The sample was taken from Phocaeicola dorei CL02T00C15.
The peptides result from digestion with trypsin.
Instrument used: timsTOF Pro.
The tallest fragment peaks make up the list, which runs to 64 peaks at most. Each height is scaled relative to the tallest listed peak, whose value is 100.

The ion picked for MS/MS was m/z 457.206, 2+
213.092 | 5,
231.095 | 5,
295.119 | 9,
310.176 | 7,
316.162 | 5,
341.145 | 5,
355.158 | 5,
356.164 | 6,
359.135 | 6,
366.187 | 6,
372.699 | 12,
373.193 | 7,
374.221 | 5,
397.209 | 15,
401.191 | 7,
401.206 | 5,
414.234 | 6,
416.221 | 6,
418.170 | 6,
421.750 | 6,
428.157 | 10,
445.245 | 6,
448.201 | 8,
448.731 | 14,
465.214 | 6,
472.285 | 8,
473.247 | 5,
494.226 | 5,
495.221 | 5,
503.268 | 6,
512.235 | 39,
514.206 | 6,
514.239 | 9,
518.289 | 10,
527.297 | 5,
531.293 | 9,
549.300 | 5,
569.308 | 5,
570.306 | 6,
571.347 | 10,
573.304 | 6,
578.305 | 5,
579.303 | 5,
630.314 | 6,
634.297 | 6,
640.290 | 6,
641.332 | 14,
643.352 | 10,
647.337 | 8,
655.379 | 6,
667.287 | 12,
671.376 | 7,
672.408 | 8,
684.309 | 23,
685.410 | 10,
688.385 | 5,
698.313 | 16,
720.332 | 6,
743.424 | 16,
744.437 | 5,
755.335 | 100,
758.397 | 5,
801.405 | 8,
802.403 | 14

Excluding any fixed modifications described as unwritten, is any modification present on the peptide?
No, none.

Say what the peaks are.
310.176 y2 | 397.209 y3 | 512.235 y4 | 698.313 y5 | 755.335 y6 | 494.226 y4-H2O | 341.145 y5-NH3 2+ | 448.201 prec-H2O 2+ | 359.135 GWD internal

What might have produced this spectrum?
GTGWDSYK (very strong)

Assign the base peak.
m/z 755.335 is identified as y6, representing the last 6 residues (GWDSYK), charge 1+.

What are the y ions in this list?
y2, y3, y4, y5 and y6.

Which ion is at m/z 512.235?
The peak at m/z 512.235 belongs to y4, i.e. the last 4 residues (DSYK), charge 1+.

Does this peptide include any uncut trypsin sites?
Zero.